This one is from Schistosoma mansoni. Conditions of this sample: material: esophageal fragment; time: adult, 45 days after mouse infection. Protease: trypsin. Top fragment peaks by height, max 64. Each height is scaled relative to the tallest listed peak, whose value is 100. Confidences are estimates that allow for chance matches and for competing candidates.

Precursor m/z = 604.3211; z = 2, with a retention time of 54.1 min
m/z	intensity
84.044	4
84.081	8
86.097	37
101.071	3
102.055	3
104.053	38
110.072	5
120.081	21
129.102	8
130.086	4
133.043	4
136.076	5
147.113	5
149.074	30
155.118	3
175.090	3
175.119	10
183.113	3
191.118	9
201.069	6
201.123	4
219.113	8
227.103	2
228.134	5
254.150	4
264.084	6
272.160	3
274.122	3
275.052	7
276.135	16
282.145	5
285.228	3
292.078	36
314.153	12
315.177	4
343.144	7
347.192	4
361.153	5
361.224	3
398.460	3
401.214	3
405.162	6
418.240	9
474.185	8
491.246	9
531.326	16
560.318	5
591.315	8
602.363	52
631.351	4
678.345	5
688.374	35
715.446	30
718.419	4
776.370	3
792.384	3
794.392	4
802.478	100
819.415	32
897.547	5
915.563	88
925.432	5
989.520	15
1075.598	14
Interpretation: MC(cam)LSIALTAAR picked at isotope +1 - 90%
Matched intensity: 61% | Residues the ladder does not order: T8-A10
Peak labels:
  86.097 Imm-L/I
  104.053 Imm-M
  133.043 Imm-C(cam)
  175.119 y1
  183.113 internal LS-H2O
  201.123 internal LS
  254.150 internal SIA-H2O
  264.084 a2
  272.160 internal SIA
  274.122 internal C(cam)L
  292.078 b2
  343.144 internal C(cam)LS-H2O
  361.153 internal C(cam)LS
  401.214 y4-NH3
  405.162 b3
  418.240 y4
  474.185 b4-H2O
  531.326 y5
  602.363 y6
  715.446 y7
  802.478 y8
  897.547 y9-H2O
  915.563 y9
  1075.598 y10
Probable co-eluting peptide: AFGLMGATLNGR/2 at m/z 604.32, with b2 219.113, b3 276.135, y5 560.318, y6 631.351, y7 688.374, y8 819.415, y10 989.520